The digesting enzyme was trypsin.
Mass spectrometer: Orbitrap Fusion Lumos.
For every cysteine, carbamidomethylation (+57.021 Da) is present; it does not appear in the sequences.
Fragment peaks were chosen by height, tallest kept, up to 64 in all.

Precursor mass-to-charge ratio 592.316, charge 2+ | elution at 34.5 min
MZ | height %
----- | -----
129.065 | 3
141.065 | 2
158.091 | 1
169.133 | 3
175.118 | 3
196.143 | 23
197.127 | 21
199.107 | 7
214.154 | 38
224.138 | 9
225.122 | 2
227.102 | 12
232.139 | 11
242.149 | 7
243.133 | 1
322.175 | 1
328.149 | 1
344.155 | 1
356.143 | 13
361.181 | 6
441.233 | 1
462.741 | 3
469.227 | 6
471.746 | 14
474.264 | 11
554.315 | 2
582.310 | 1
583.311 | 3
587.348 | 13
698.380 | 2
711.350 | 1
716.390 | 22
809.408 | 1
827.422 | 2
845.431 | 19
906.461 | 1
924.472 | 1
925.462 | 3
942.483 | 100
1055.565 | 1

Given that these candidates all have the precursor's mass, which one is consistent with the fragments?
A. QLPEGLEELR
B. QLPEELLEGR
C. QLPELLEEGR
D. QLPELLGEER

QLPEELLEGR, labeled B.

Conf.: confident
Peak labels:
mz,ion
158.091,y1-NH3
175.118,y1
199.107,int(PE-CO)
214.154,a2
224.138,b2-H2O
225.122,b2-NH3
227.102,int(PE)
232.139,y2
242.149,b2
243.133,int(EL)
322.175,b3-NH3
344.155,y3-NH3
356.143,int(PEE)
361.181,y3
462.741,y8-H2O^2
469.227,int(LPEE)
471.746,y8^2
474.264,y4
582.310,int(PEELL)
583.311,p-H2O^2
587.348,y5
698.380,y6-H2O
711.350,int(PEELLE)
716.390,y6
827.422,y7-H2O
845.431,y7
924.472,y8-H2O
925.462,y8-NH3
942.483,y8
1055.565,y9